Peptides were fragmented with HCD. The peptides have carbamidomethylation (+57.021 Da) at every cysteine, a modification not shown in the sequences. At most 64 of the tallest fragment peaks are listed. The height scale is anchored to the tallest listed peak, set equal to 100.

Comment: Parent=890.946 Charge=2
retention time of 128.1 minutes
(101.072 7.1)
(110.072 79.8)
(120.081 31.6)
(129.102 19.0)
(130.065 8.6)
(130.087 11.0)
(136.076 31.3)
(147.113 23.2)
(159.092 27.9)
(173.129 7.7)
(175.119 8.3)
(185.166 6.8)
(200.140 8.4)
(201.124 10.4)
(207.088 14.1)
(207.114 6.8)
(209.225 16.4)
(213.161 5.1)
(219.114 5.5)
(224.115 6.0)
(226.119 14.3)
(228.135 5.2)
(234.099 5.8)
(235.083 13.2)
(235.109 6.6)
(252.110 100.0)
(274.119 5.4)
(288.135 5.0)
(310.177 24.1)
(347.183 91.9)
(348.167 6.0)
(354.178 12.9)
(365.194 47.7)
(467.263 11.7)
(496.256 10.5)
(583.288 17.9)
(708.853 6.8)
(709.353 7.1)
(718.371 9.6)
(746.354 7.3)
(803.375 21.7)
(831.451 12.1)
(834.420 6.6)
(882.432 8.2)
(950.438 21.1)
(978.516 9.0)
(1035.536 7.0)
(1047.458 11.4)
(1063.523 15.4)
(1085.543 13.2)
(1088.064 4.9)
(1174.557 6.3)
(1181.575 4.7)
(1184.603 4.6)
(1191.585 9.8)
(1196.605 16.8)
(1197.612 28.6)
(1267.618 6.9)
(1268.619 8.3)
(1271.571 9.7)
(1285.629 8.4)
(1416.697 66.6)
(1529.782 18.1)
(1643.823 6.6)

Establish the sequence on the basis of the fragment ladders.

Taking the precursor at m/z 890.946 with its charge of 2+, we get a neutral mass of 1779.877 Da.

Stepping through the y ions from the C-terminus, beginning from water plus a proton (19.018):
y1 147.113: +128.095 = K
y2 310.177: +163.064 = Y
y3 496.256: +186.079 = W
y4 583.288: +87.032 = S
y5 746.354: +163.066 = Y
y6 803.375: +57.021 = G
y7 950.438: +147.063 = F
y8 1063.523: +113.085 = L/I
y9 1191.585: +128.062 = Q
y11 1416.697: +225.112 = a gap that could be P + Q
y12 1529.782: +113.085 = L/I
y13 1643.823: +114.041 = N
From the last y ion to the intact peptide (MH+): 137.06 = H

The b ladder begins at 1.007 (a proton) and is read from the N-terminus:
b2 252.110: +251.103 = a gap that could be H + N
b3 365.194: +113.084 = L/I
b 718.371: +353.177 = an unread stretch
b 831.451: +113.080 = L/I
b 978.516: +147.065 = F
b 1035.536: +57.020 = G
b 1285.629: +250.093 = a gap that could be S + Y
Step from the final b ion to the whole peptide (MH+ - H2O): 477.25 = an unread stretch

What the steps support is HNL[gap 225.112]QLFGYSWYK; they leave the rest open. L = Leu or Ile.

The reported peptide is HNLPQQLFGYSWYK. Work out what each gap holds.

225.112 Da is PQ, whose residues add up to 225.111.
Its calculated mass is 1779.873 Da, and the precursor gives 1779.877.

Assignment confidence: firm, 99%
Fragment annotation: 252.11 -> b2, 347.18 -> b3-H2O, 110.07 -> Imm-H, 1416.70 -> y11, 365.19 -> b3, 120.08 -> Imm-F, 136.08 -> Imm-Y, 159.09 -> Imm-W, 310.18 -> y2, 147.11 -> y1, 803.38 -> y6, 950.44 -> y7, 129.10 -> y1-H2O, 1529.78 -> y12, 583.29 -> y4, 1063.52 -> y8, 226.12 -> int. PQ, 235.08 -> b2-NH3, 354.18 -> int. PQQ, 831.45 -> b7, 467.26 -> int. LPQQ, 130.09 -> y1-NH3, 496.26 -> y3, 1191.59 -> y9, 718.37 -> b6, 978.52 -> b8, 1285.63 -> b11, 200.14 -> int. NL-CO, 1268.62 -> b11-NH3, 882.43 -> parent-NH3++, 746.35 -> y5, 709.35 -> y11++ M+1, 101.07 -> Imm-Q, 1035.54 -> b9, 1267.62 -> b11-H2O, 708.85 -> y11++, 1643.82 -> y13, 1174.56 -> y9-NH3, 224.12 -> a2, 348.17 -> b3-NH3, 234.10 -> b2-H2O, 274.12 -> int. SW, 228.14 -> int. NL, 1181.58 -> b10-NH3